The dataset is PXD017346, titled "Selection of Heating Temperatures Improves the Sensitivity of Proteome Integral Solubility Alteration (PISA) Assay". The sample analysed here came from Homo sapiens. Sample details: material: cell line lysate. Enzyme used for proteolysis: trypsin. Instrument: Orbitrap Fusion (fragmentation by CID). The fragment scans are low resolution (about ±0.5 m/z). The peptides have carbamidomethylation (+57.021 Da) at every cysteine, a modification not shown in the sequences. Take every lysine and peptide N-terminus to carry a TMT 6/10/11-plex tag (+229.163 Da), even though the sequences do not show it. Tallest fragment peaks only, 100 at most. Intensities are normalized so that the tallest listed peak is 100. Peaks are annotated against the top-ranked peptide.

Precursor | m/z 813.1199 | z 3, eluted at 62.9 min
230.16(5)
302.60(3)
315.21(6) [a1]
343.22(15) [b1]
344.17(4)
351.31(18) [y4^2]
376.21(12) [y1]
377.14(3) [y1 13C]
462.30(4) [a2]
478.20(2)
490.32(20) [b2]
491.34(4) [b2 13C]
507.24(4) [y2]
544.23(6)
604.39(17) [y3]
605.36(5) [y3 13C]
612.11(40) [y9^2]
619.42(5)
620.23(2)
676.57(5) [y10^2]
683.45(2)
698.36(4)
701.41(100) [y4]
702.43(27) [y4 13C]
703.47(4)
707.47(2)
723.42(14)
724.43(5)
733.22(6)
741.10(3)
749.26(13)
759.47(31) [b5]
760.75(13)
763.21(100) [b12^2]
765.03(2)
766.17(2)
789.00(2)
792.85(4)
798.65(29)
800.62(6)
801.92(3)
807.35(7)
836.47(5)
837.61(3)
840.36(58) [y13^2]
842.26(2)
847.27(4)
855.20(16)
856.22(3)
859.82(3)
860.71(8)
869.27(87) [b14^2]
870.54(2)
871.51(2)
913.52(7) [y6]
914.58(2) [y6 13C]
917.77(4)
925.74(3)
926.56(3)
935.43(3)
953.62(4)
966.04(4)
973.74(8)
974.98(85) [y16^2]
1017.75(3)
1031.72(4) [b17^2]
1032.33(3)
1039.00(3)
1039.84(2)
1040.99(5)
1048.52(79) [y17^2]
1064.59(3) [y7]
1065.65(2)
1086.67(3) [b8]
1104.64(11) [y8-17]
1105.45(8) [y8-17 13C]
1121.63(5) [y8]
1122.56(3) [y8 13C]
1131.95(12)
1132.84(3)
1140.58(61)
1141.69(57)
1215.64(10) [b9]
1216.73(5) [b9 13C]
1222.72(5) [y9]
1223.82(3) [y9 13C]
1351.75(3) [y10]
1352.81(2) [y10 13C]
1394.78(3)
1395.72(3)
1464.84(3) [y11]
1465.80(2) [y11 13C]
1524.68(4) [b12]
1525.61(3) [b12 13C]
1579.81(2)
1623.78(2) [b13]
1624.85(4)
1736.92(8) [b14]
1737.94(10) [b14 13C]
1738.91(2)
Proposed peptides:
#1 IFPGDTILETGEVIPPMK and a sodium ion in place of a proton (+21.982 Da), position not fixed by the fragments (very likely, 90%)
Source protein: NADH dehydrogenase [ubiquinone] 1 beta subcomplex subunit 6 (NDUFB6, O95139); Taxon: Homo sapiens